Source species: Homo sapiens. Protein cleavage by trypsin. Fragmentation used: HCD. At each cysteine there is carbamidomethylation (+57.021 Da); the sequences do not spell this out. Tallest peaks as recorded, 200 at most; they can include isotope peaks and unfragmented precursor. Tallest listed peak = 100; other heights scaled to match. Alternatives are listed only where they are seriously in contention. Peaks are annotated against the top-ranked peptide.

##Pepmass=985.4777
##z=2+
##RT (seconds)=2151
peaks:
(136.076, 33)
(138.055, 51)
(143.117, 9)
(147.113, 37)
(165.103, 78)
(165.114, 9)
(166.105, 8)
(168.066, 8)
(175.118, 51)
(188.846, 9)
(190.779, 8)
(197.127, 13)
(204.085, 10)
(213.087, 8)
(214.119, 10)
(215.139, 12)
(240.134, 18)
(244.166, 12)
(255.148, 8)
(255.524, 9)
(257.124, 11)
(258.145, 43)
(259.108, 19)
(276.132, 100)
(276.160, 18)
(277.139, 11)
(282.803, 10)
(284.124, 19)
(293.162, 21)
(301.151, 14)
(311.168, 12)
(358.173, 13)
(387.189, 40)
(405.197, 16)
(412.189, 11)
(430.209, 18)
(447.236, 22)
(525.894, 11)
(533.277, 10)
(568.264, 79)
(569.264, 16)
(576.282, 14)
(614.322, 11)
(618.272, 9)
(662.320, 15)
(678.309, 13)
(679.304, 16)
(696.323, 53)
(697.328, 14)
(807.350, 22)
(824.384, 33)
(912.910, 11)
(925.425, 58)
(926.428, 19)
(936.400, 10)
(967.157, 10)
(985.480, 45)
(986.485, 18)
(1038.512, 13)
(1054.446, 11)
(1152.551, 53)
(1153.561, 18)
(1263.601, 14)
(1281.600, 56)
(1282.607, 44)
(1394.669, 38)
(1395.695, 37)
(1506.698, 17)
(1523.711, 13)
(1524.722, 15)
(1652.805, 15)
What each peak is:
136.08,imm Y
147.11,y1
197.13,internal-LT-H2O
215.14,internal-LT
257.12,internal-QQ
258.15,y2-H2O
276.16,y2
358.17,internal-TQQ
387.19,y3-H2O
405.20,y3
430.21,b3-NH3
447.24,b3
568.26,y4
569.26,y4 13C
576.28,b4
678.31,y5-H2O
679.30,y5-NH3
696.32,y5
697.33,y5 13C
807.35,y6-NH3
824.38,y6
925.43,y7
926.43,y7 13C
985.48,p++
1038.51,y8
1152.55,y9
1153.56,y9 13C
1263.60,y10-H2O
1281.60,y10
1282.61,y10 13C
1394.67,y11
1506.70,y12-NH3
1523.71,y12
1524.72,y12 13C
Hits:
#1 (+43.01)-FQKEIENLTQQYEEK - possible
#2 FQK(+43.01)EIENLTQQYEEK - possible
Localization is not certain.